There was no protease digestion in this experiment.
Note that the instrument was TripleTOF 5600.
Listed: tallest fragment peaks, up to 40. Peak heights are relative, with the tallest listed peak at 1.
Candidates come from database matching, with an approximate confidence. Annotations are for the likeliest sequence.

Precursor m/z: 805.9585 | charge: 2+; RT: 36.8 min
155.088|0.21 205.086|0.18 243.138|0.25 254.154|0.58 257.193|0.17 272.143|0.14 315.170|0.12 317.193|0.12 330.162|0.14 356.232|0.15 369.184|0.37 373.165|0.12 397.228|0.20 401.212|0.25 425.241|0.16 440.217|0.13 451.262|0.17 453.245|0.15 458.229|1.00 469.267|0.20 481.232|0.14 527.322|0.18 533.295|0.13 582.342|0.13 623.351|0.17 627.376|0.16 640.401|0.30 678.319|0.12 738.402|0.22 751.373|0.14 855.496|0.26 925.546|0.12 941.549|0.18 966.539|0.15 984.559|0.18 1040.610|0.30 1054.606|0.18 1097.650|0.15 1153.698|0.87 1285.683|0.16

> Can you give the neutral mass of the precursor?
It comes to 1609.902 Da, via (m/z − 1.00728) × 2.

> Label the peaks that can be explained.
y2+: 205.086
y5+: 458.229
y9+: 855.496
y10+: 984.559
y11+: 1097.650
b4+: 401.212
b6+: 627.376
b9+: 941.549
b10+: 1040.610
b11+: 1153.698
y5-H2O+: 440.217
y10-H2O+: 966.539
b3-H2O+: 254.154
b7-H2O+: 738.402
internal-LE: 243.138
internal-EGK: 315.170
internal-PGVD: 369.184

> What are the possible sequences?
#1 ASLELLEGKVLPGVDA [0.99]

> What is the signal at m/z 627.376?
m/z 627.376 represents b6+, namely the first 6 residues (ASLELL), charge 1+.

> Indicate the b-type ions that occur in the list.
b4, b6, b9, b10 and b11.